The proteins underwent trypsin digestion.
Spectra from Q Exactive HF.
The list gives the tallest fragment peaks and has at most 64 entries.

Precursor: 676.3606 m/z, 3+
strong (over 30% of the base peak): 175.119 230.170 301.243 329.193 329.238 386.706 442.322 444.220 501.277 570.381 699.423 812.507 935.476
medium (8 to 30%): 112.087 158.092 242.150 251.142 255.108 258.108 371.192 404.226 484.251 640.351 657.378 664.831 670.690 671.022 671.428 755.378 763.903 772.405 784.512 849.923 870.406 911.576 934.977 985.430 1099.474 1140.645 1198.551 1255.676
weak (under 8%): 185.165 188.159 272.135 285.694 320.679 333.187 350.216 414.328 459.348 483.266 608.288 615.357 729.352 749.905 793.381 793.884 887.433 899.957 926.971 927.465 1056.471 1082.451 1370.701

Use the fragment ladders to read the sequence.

The uncharged mass of the precursor at m/z 676.3606 (3+) is 2026.060 Da.

y fragments, read from the C-terminus, starting with one water and one proton (19.018):
y1 175.119: +156.101 = R
y3 333.187: +158.068 = possibly A + S, or G + T (order not shown)
y4 404.226: +71.039 = A
y5 501.277: +97.051 = P
y6 657.378: +156.101 = R
y7 772.405: +115.027 = D
y8 887.433: +115.028 = D
How far from the last y ion to MH+? 1139.63 = a gap, not read here

b ions: N-terminus first, starting mass one proton (1.007):
b1 329.238: +328.231 = V with the terminal +229.16
b2 442.322: +113.084 = L/I
b3 570.381: +128.059 = Q
b4 699.423: +129.042 = E
b5 812.507: +113.084 = L/I
b6 911.576: +99.069 = V
b8 1140.645: +229.069 = possibly D + N (order not shown)
b9 1255.676: +115.031 = D
b10 1370.701: +115.025 = D

These steps get as far as (tmt)-VLQELV[229.069]DDRPA[158.068]R, leaving the gaps open. I and L are not distinguished.

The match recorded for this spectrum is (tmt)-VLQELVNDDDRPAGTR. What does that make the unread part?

ND weighs 229.070, for the gap of 229.069.
GT weighs 158.069, for the gap of 158.068.
Total: 2026.065 Da calculated, 2026.060 Da from the precursor.

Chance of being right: 0.99
Matched peaks: 699.423 b4+, 386.706 y7++, 329.193 y6++, 501.277 y5+, 230.170 intact tag, 175.119 y1+, 329.238 b1+, 812.507 b5+, 442.322 b2+, 570.381 b3+, 444.220 y8++, 301.243 a1+, 849.923 y15++, 1099.474 y10-NH3+, 371.192 internal LQE, 664.831 y12++, 671.428 a4+, 911.576 b6+, 640.351 y6-NH3+, 755.378 y7-NH3+, 112.087 immonium R-NH3, 671.022 precursor-NH3+++ isotope, 657.378 y6+, 242.150 internal LQ, 251.142 y5++, 1198.551 y11-NH3+, 870.406 y8-NH3+, 1255.676 b9+, 158.092 y1-NH3+, 1140.645 b8+, 772.405 y7+, 670.690 precursor-NH3+++, 784.512 a5+, 985.430 y9-NH3+, 484.251 y5-NH3+, 258.108 internal QE, 404.226 y4+, 763.903 b11++, 333.187 y3+, 793.884 y14++ isotope, 608.288 y11++, 483.266 y5-H2O+, 1370.701 b10+, 320.679 y6-NH3++, 793.381 y14++, 887.433 y8+, 729.352 y13++, 414.328 a2+, 272.135 internal DR